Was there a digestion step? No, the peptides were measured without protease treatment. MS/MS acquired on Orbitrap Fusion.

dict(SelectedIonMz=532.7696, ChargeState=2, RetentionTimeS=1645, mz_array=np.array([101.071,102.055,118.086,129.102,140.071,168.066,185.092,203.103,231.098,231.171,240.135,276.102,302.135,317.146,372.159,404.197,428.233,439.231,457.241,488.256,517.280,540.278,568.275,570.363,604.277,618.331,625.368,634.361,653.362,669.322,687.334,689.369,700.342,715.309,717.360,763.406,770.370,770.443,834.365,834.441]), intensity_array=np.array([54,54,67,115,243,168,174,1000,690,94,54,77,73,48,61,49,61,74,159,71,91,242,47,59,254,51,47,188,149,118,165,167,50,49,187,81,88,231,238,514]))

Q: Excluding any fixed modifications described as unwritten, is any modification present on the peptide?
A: Modified: yes (oxidation on M7).

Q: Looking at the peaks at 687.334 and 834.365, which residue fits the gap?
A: Here the gap is 147.031, a match for methionine (M) with oxidation with its residue mass of 147.035.

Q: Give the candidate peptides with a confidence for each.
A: TEAEKQM(ox)LV
Reliability: confident
Next best: none close

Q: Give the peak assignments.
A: immonium Q (101.071) | immonium E (102.055) | y(1) (118.086) | a(2) (203.103) | b(2) (231.098) | y(2) (231.171) | internal QM(ox) (276.102) | b(3) (302.135) | internal KQM(ox) (404.197) | internal AEKQ (457.241) | y(4)-H2O (488.256) | internal KQM(ox)L (517.280) | y(5)-CH4SO (570.363) | y(5) (634.361) | b(6)-H2O (669.322) | b(6) (687.334) | y(6) (763.406) | b(7)-CH4SO (770.370) | y(7)-CH4SO (770.443) | b(7) (834.365) | y(7) (834.441)

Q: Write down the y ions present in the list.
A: y1, y2, y5, y6 and y7.

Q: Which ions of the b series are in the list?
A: b2, b3, b6 and b7.

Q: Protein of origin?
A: Serine/threonine-protein kinase Nek2 (NEK2, P51955), residues 45 to 53.

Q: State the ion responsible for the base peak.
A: The signal at m/z 203.103 is annotated a(2): the first 2 residues (TE), charge 1+, minus CO.